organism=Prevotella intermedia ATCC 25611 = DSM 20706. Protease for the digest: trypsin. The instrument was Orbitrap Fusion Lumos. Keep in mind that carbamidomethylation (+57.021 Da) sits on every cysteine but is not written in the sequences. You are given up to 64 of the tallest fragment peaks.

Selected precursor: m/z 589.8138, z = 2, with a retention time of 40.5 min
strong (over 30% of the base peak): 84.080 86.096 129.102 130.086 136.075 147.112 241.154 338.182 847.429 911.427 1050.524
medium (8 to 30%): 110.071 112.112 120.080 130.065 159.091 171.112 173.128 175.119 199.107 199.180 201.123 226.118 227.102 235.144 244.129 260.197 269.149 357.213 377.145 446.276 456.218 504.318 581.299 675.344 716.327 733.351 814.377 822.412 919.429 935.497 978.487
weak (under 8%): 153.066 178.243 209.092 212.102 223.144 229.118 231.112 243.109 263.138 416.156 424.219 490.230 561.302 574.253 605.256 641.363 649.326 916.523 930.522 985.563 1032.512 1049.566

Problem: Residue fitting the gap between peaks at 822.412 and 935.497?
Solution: The spacing of 113.085 matches leucine or isoleucine (L/I), whose residue mass is 113.084.

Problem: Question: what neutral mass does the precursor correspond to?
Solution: The m/z less the proton mass (1.00728), all multiplied by 2, is 1177.613 Da.

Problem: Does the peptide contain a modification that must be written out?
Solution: No, none.

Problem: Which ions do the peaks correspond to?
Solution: 84.08 [imm(K-NH3)], 86.10 [imm(L/I)], 120.08 [imm(F)], 129.10 [y1-H2O], 130.09 [y1-NH3], 147.11 [y1], 159.09 [imm(W)], 226.12 [b2-H2O], 227.10 [b2-NH3], 244.13 [b2], 260.20 [y2], 357.21 [b3], 377.15 [internal FND], 416.16 [internal NDW], 446.28 [y3], 490.23 [internal DLFN], 561.30 [y4], 581.30 [precursor-NH3(2+)], 675.34 [y5], 716.33 [b6-NH3], 733.35 [b6], 822.41 [y6], 919.43 [b7], 935.50 [y7], 1032.51 [b8], 1050.52 [y8]

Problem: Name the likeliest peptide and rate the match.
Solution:
1) KDLFNDWLK (confidence 0.99)

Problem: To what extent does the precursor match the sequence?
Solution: -0.1 ppm, based on a calculated m/z of 589.8139.